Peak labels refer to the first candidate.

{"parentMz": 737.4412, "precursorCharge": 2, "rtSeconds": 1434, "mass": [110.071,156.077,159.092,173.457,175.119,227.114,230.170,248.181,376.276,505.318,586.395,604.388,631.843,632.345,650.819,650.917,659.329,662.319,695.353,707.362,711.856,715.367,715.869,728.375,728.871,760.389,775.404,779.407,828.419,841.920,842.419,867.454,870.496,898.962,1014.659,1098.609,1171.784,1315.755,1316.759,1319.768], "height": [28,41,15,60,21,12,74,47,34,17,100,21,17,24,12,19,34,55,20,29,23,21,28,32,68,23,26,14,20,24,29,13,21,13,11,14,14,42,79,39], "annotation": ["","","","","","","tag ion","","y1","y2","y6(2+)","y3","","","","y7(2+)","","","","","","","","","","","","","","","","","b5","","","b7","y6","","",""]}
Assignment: (ac)-MEPLK(tmt)VEK(tmt)
Conf.: 0.99
Other candidates: -
Modifications: acetylation on the N-terminus, a TMT 6/10/11-plex tag on K5 and a TMT 6/10/11-plex tag on K8
Error: +0.0 ppm
Backbone bonds with an ion: 5 of 7
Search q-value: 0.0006
Protein match: Histone-lysine N-methyltransferase SMYD3 (SMYD3, Q9H7B4)
Order not shown by the fragments: P3-K5

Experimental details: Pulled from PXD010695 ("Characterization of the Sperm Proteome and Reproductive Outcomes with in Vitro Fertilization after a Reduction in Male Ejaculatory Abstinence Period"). Sample: Homo sapiens. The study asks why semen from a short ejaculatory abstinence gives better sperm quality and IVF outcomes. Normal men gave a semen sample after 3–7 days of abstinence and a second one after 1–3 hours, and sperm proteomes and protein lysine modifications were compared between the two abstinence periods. The sample: material: sperm from semen; clinical group: normal. The digestion used trypsin. Spectra were recorded on Orbitrap Fusion using HCD fragmentation.